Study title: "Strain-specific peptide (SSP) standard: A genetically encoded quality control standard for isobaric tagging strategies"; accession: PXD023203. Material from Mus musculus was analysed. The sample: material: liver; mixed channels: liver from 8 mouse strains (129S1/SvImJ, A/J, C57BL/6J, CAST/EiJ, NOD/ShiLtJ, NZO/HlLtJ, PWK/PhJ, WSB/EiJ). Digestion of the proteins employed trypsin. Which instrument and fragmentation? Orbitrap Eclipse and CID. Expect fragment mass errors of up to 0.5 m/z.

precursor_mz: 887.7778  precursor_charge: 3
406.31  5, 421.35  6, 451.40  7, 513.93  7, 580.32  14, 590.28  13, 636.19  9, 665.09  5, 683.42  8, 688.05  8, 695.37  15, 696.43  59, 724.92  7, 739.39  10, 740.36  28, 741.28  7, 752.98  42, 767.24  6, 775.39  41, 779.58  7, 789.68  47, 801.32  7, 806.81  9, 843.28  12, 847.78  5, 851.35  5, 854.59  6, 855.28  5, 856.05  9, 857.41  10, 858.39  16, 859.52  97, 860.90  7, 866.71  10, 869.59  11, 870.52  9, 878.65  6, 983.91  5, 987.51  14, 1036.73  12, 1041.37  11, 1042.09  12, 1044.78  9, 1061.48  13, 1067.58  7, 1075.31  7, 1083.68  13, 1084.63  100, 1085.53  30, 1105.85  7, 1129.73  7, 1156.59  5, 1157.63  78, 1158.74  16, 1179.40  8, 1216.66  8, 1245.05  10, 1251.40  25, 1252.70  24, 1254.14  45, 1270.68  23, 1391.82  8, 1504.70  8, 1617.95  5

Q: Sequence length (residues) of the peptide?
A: 18 residues in total.

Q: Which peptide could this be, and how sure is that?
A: [TMTpro]-NGNPNGEGLPHWPEYDEK[TMTpro] - 99%

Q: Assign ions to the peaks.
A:
mz,ion
451.40,y(1)
580.32,y(2)
590.28,b(3)
695.37,y(3)
696.43,b(11)(2+)
752.98,y(9)(2+)
789.68,b(12)(2+)
801.32,b(5)
858.39,b(6) or y(4)
983.91,b(15)(2+)
987.51,y(5) or b(7)
1036.73,y(15)(2+)
1041.37,b(16)(2+)
1067.58,y(6)-NH3
1084.63,y(6)
1085.53,y(6) iso1
1157.63,b(9)
1158.74,b(9) iso1
1252.70,y(7)-H2O
1270.68,y(7)
1391.82,b(11)
1504.70,y(9)
1617.95,y(10)

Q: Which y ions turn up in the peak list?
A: y1, y2, y3, y6, y7, y9, y10 and y15.